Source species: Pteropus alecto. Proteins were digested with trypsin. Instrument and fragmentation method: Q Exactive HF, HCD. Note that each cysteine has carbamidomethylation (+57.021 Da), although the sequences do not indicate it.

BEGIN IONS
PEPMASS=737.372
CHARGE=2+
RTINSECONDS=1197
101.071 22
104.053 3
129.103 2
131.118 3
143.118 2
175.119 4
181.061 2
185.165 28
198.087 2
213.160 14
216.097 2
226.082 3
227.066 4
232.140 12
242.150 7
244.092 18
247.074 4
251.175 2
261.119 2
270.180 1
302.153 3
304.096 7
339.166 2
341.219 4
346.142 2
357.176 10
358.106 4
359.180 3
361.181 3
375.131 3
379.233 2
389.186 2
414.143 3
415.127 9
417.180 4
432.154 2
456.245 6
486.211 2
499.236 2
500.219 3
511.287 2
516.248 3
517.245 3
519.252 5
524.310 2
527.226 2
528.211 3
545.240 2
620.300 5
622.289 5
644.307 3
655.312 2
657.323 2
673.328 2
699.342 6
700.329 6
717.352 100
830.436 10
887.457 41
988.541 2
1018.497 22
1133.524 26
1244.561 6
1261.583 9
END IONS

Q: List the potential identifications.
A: VLQDMGLPTGTEGR
Confidence: 0.99

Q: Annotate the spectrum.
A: imm Q 101.071; imm M 104.053; y1 175.119; a2 185.165; b2 213.160; internal QD-28 216.097; y2 232.140; internal LQ 242.150; internal QD 244.092; internal DM 247.074; internal MGL 302.153; internal DMG 304.096; b3 341.219; internal LQD 357.176; y7(2+) 359.180; y3 361.181; internal QDM 375.131; internal DMGL 417.180; internal QDMG 432.154; b4 456.245; y5 519.252; y6 620.300; y12-18(2+) 622.289; b6 644.307; y7-18 699.342; y7-17 700.329; y7 717.352; y8 830.436; y9 887.457; y10 1018.497; y11 1133.524; y12-17 1244.561; y12 1261.583